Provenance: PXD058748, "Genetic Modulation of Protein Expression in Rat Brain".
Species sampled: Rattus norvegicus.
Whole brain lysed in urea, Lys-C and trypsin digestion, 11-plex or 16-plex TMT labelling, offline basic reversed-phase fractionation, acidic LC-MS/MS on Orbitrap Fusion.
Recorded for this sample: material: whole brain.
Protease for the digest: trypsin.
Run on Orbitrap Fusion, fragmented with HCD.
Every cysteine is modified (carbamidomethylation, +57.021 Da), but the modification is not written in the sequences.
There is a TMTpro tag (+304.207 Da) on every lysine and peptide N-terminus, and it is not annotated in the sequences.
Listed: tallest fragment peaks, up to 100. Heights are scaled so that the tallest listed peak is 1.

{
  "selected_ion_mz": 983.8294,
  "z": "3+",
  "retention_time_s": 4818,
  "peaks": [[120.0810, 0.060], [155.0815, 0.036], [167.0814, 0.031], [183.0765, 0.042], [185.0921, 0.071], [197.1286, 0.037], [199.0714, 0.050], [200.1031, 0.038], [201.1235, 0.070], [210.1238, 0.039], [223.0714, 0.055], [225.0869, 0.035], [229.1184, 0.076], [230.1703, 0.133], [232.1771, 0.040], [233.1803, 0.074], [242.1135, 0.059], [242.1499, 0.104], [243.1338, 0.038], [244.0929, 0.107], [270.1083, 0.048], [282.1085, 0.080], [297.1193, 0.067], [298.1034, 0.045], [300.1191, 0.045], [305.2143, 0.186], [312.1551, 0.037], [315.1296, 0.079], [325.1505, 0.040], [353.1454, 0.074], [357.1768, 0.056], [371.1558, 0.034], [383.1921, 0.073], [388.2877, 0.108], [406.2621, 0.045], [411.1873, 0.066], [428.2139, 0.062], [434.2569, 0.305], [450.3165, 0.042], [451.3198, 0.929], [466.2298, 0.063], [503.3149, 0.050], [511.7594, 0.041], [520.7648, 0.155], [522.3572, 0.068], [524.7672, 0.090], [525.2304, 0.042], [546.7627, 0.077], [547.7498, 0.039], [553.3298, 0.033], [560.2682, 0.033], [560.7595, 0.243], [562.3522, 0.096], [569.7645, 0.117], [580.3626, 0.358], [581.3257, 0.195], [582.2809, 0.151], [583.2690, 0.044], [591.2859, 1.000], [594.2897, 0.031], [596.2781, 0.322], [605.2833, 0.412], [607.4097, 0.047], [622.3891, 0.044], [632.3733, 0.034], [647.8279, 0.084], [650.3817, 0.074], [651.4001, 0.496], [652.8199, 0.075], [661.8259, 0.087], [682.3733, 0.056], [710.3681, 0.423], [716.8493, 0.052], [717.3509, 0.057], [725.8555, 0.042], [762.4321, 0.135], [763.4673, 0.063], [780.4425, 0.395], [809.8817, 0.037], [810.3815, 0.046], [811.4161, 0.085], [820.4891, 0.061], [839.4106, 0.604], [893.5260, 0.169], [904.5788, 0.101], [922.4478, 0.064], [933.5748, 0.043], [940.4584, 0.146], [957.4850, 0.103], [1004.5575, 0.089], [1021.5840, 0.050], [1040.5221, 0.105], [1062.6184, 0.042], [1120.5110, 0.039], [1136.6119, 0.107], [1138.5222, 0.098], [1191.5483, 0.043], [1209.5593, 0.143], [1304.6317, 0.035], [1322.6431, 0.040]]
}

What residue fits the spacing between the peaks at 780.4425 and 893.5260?
Difference 113.0835, in line with leucine or isoleucine (L/I) (residue mass 113.0841).

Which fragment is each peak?
451.32 [y1 +K], 580.36 [y2 +E], 651.40 [y3 +A], 780.44 [y4 +E], 893.53 [y5 +L], 1021.58 [y6 +Q], 1136.61 [y7 +D], 434.26 [b1 +E], 581.33 [b2 +F], 710.37 [b3 +E], 839.41 [b4 +E], 940.46 [b5 +T], 562.35 [y2-H2O], 762.43 [y4-H2O], 1004.56 [y6-NH3], 922.45 [b5-H2O], 1138.52 [b7-CH4SO], 1209.56 [b8-CH4SO], 1322.64 [b9-CH4SO], 406.26 [a1], 553.33 [a2], 682.37 [a3], 811.42 [a4], 200.10 [int QA], 201.12 [int DI-CO], 229.12 [int DI], 242.15 [int LQ], 243.13 [int LE], 244.09 [int DQ], 315.13 [int QAD], 357.18 [int IDQ], 428.21 [int DALQ], 120.08 [imm(F)], 305.21 [whole tag]

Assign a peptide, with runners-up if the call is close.
EFEETM(ox)DALQADIDQLEAEK
Posterior probability: 90%
Other possibilities: -

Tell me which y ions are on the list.
y1, y2, y3, y4, y5, y6 and y7.

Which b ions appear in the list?
b1, b2, b3, b4 and b5.

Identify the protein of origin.
Dynactin subunit 1 (Dctn1, P28023), residues 1010 to 1029; it is shared, with other genes numbering 1.